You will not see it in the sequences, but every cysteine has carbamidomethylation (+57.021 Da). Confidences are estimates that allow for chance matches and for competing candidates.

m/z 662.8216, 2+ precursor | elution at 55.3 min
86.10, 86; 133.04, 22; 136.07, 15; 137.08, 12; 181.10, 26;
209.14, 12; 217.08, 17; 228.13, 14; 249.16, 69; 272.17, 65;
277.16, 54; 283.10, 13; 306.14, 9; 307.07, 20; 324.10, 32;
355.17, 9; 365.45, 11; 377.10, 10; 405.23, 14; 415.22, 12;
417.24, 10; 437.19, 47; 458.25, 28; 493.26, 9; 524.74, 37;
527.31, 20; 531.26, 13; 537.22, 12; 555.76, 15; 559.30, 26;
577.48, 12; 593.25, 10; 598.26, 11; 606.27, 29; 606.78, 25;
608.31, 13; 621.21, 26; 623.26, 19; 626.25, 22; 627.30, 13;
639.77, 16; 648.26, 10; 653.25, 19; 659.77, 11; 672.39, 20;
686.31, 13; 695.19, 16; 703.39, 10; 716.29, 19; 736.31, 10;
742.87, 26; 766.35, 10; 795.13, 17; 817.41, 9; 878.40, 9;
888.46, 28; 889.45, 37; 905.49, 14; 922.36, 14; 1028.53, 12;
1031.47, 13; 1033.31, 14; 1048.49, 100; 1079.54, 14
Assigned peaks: [(1048.49, "y8"), (86.10, "imm. L/I"), (249.16, "a2"), (272.17, "y2"), (277.16, "b2"), (437.19, "b3"), (524.74, "y8^2+"), (606.27, "y9^2+"), (458.25, "y3"), (888.46, "y7"), (559.30, "y4"), (672.39, "y5"), (653.25, "b5"), (217.08, "internal SE"), (136.07, "imm. Y"), (1031.47, "y8-17"), (766.35, "b6")]
Likeliest peptide: IYCSEITWPR
Certainty: firm
PTMs: only the fixed ones; Chemical formula: C60H89N15O17S; Theoretical neutral mass: 1323.6282 Da; Intensity explained: 48%; Cleavages seen: 7 of 9; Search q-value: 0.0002

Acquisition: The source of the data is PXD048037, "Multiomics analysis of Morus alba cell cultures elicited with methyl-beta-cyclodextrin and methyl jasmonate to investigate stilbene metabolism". This one is from Morus alba. Experimental condition: material: suspension culture cells; extract: total protein, phenol extraction, tryptic digest; time: 72 h. Proteins were cut into peptides with trypsin. Note that the data were acquired on 6550 iFunnel Q-TOF LC/MS with CID fragmentation.